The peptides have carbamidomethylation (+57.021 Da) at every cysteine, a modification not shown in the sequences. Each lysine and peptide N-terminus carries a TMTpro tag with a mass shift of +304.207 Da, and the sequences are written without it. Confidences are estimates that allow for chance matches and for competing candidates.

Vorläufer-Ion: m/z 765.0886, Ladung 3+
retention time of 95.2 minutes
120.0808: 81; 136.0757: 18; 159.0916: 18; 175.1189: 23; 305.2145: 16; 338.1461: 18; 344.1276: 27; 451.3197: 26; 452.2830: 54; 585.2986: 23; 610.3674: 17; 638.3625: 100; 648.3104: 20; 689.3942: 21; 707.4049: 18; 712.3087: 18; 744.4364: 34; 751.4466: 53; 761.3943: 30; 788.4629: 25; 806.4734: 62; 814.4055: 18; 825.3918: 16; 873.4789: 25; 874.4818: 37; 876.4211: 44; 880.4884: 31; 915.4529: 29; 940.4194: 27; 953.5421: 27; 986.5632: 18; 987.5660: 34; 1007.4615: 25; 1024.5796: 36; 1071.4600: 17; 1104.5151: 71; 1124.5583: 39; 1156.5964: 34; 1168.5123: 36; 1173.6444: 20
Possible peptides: {"AFPSVFAIGALTTQPESPR": "strong, 95%"}
Mods: only the fixed ones | Calculated monoisotopic mass: 2292.2439 Da | Precursor error: +0.0 ppm | Intensity explained: 32% | Protein match: Synaptic vesicle glycoprotein 2A (Sv2a, Q02563) | Position in protein: 341-359 | Organism: Rattus norvegicus | Order taken from the database: A1-S4, G9-L11, T13-Q14, P15-P18
Peak annotations: immonium F 120.0808, y1 175.1189, tag ion 305.2145, y5 585.2986, b4-H2O 689.3942, b4 707.4049, b5-H2O 788.4629, b5 806.4734, y7 814.4055, y8 915.4529, b6 953.5421, b7 1024.5796, y11 1156.5964

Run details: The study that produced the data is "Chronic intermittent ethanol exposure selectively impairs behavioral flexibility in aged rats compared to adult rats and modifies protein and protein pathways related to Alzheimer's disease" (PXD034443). Organism of origin: Rattus norvegicus. Sample conditions: material: hippocampus; time: aged (70 weeks old at start); tmt mix: ethanol gavage and water gavage rats; fraction: 20. Proteolysis was carried out with trypsin. MS instrument: Q Exactive HF.